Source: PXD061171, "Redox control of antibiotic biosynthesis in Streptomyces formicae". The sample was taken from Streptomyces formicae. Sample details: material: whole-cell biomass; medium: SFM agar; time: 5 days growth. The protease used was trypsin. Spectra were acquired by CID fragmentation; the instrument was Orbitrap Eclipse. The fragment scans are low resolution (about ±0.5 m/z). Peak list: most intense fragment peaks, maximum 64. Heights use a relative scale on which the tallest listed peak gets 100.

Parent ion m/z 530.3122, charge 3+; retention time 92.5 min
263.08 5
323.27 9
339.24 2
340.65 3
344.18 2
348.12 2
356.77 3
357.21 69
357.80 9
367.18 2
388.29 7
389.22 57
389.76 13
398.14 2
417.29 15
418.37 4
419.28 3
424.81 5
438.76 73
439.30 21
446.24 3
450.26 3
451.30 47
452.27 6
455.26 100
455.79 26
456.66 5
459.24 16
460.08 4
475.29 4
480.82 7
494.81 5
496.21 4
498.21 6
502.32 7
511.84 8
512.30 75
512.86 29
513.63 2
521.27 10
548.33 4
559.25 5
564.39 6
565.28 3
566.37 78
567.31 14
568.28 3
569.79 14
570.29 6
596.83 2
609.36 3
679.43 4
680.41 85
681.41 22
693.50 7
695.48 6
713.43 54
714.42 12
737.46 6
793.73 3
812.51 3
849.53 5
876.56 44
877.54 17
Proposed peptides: {"(+304.21)-DFLPVFDK(+304.21)": "99%"}
Formula: C64[13C]14H119N11[15N]4O19
Calculated mass: 1587.9158 Da
Matched intensity: 64%
Cleavages seen: 6 of 7
From protein: Uncharacterized protein (KY5_6373, A0A291QI48)
Location: 390-397
Order not shown by the fragments: D1-F2
Labelled peaks: 357.21 y(3)++, 389.22 b(4)++, 438.76 b(5)++, 451.30 y(1)+, 452.27 y(1)+ M+1, 455.26 y(5)++, 511.84 y(6)++, 548.33 y(2)-H2O+, 566.37 y(2)+, 569.79 b(7)++, 680.41 b(3)+, 681.41 b(3)+ M+1, 713.43 y(3)+, 714.42 y(3)+ M+1, 812.51 y(4)+, 876.56 b(5)+, 877.54 b(5)+ M+1